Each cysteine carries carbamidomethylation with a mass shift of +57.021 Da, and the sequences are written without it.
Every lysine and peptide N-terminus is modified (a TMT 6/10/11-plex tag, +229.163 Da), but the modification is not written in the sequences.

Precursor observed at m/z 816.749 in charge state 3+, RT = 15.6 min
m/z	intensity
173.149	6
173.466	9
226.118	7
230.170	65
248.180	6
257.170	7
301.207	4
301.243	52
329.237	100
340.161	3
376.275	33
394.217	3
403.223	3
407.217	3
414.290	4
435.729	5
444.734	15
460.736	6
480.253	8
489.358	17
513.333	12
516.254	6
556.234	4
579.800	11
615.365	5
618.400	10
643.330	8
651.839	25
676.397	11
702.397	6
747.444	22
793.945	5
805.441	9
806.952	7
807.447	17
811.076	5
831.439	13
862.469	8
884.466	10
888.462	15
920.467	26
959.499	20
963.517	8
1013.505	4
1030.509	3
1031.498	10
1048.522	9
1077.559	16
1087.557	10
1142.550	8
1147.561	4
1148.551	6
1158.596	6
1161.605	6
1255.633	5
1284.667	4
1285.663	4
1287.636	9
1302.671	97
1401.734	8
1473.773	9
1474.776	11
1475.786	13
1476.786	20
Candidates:
1. AIGSGSEGAQAELQN[Deamidated]EYHK [0.99]
PTMs: deamidation on N15 | Calculated monoisotopic mass: 2447.2334 Da | Backbone bonds with an ion: 16 of 18 | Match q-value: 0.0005 | Protein match: Proteasome alpha-type subunits domain-containing protein (CTHT_0029600, G0S8E5) | Species: Chaetomium thermophilum | Neutral mass: 2447.225 Da | Order not shown by the fragments: G3-G5
Marked peaks: 230.170: whole tag, 257.170: y2^2, 301.207: b1, 376.275: y1, 394.217: y4-H2O^2, 403.223: y4^2, 414.290: b2, 460.736: y5^2, 513.333: y2, 516.254: y6-NH3^2, 615.365: b5, 676.397: y3, 702.397: b6, 805.441: y4, 811.076: parent-NH3^3, 831.439: b7, 888.462: b8, 920.467: y5, 959.499: b9, 1030.509: y6-H2O, 1031.498: y6-NH3, 1048.522: y6, 1087.557: b10, 1158.596: b11, 1161.605: y7, 1287.636: b12

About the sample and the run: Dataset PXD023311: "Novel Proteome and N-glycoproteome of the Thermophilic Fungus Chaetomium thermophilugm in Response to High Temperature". The sample under study is from Thermochaetoides thermophila. Sample conditions: strain: CGMCC 3.17990; material: mycelium; medium: CCM medium; time: 3 days growth; temperature: 30, 50 and 55 °C mixed in one TMT set; fraction: 4. Peptides were produced with trypsin as the protease. Setup: Q Exactive Plus, HCD.